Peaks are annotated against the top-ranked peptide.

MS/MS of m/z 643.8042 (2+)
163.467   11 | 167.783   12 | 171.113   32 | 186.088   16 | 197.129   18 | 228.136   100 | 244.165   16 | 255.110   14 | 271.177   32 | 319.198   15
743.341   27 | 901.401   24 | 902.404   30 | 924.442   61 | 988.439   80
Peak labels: {"y3 +TAK": 319.198, "y7": 743.341, "y9 +GT": 901.401, "y10 +S": 988.439, "b2 +LG": 171.113, "b3 +G": 228.136, "y10-CH4SO": 924.442, "int GGA": 186.088}
Leading candidate: LGGASGTGM[Oxidation]GYTAK
Posterior probability: 90%
Lower-ranked matches: none in contention
PTMs: oxidation on M9
Formula: C53H87N15O20S
Precursor mass error: -2.6 ppm
Explained intensity: 73%
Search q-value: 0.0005

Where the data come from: Sample conditions: organism: Thalassiosira pseudonana; strain: CCMP1335; material: whole cells; treatment: cobalt added (no zinc); time: log phase; medium: EDTA-buffered trace metal seawater medium. For digestion, trypsin was used. Instrument for these spectra: Q Exactive.